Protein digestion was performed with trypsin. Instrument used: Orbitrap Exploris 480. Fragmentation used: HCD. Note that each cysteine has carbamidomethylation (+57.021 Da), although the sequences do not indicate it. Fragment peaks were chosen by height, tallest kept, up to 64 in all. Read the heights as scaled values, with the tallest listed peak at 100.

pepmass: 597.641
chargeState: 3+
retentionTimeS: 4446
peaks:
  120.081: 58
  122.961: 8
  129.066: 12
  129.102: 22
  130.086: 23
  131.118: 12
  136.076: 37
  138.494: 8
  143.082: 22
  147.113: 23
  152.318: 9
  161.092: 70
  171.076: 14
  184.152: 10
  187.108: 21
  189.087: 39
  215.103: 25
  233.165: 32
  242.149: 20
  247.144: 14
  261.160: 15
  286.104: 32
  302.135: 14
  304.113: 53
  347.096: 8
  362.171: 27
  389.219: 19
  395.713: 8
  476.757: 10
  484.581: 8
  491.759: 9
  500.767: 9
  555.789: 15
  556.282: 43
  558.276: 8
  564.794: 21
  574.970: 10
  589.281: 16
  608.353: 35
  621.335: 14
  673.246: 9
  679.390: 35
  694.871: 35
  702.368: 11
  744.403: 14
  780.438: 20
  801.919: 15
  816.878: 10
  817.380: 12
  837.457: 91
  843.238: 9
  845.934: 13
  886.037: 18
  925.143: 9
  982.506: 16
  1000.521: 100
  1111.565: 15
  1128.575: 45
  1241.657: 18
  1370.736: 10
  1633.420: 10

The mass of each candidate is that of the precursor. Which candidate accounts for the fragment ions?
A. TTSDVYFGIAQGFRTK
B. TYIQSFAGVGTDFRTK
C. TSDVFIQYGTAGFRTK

C - TSDVFIQYGTAGFRTK. Matching b and y ions: 2 for A, 1 for B and 16 for C.

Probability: 99%
Peak assignments: 120.08 -> imm. F; 129.07 -> int(AG); 129.10 -> y1-H2O; 130.09 -> y1-NH3; 136.08 -> imm. Y; 147.11 -> y1; 161.09 -> a2; 171.08 -> b2-H2O; 187.11 -> int(DV-CO); 189.09 -> b2; 215.10 -> int(DV); 233.17 -> int(FI-CO); 242.15 -> int(IQ); 247.14 -> int(VF); 261.16 -> int(FI); 286.10 -> b3-H2O; 302.14 -> int(SDV); 304.11 -> b3; 362.17 -> int(DVF); 389.22 -> int(FIQ); 491.76 -> y9-H2O++; 500.77 -> y9++; 555.79 -> y10-H2O++; 556.28 -> y10-NH3++; 564.79 -> y10++; 608.35 -> y5; 621.34 -> y11++; 679.39 -> y6; 694.87 -> y12++; 744.40 -> y13++; 780.44 -> y7; 801.92 -> y14++; 837.46 -> y8; 982.51 -> y9-H2O; 1000.52 -> y9; 1111.57 -> y10-NH3; 1128.58 -> y10; 1241.66 -> y11; 1370.74 -> y12-H2O